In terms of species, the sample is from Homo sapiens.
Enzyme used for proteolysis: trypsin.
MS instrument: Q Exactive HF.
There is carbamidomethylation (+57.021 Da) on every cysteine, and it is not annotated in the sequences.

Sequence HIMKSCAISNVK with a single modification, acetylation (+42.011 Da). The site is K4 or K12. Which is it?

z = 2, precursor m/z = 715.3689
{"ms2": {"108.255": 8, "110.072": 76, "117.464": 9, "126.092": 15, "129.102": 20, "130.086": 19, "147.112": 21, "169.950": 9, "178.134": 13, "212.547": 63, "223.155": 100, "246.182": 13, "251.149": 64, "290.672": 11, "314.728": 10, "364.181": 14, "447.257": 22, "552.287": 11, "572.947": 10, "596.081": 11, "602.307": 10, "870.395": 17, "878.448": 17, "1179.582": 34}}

Evidence: y1 at 147.112, y4 at 447.257 and y8 at 878.448. Fits K4. Does not fit K12. The peptide is HIMK(ac)SCAISNVK, with the modification on K4.

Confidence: confident, 99%
Fragment annotation: a2 at 223.155; H immonium at 110.072; b2 at 251.149; y10 at 1179.582; y4 at 447.257; y1 at 147.112; y1-H2O at 129.102; y1-NH3 at 130.086; y8 at 878.448; b7 at 870.395; K(ac)-NH3 immonium at 126.092; b3-H2O at 364.181; y2 at 246.182; b4 at 552.287